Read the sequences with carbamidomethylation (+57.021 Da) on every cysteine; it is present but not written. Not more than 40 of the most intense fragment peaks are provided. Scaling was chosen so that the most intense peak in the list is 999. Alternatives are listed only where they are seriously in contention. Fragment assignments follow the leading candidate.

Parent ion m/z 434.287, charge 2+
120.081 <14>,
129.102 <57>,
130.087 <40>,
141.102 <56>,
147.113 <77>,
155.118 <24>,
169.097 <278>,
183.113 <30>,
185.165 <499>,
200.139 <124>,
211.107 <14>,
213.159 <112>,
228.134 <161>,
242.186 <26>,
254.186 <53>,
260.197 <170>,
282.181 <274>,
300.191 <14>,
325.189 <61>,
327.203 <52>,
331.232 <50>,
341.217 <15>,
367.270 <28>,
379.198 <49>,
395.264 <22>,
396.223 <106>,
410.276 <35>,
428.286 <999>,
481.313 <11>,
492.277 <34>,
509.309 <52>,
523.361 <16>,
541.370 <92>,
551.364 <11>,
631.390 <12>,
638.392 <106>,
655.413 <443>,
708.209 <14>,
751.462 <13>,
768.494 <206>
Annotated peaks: 428.286 y4 | 185.165 a2 | 655.413 y6 | 169.097 int PA | 282.181 int LPA | 768.494 y7 | 260.197 y2 | 228.134 int LN | 200.139 int LN-CO | 213.159 b2 | 396.223 int NLPA | 638.392 y6-NH3 | 541.370 y5 | 147.113 y1 | 325.189 int NLP | 129.102 y1-H2O | 141.102 int PA-CO | 327.203 b3 | 331.232 y3 | 130.087 y1-NH3 | 410.276 y4-H2O | 242.186 y2-H2O | 395.264 int LPAI | 341.217 int LNL
Best candidate: VLNLPAIK - 99%
Modified residues: none
Calculated monoisotopic mass: 866.5589 Da
Bonds covered: 7 of 7
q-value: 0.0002
Order not shown by the fragments: none

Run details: The sample analysed here came from Apis mellifera. Nurse bee antennae homogenized in liquid nitrogen, urea/thiourea/CHAPS lysis, trypsin digestion, high pH reversed-phase fractionation into 7 fractions; nano-LC-MS/MS on Q Exactive HF with EASY-nLC 1200; label-free quantification in PEAKS. Peptides were produced with trypsin as the protease.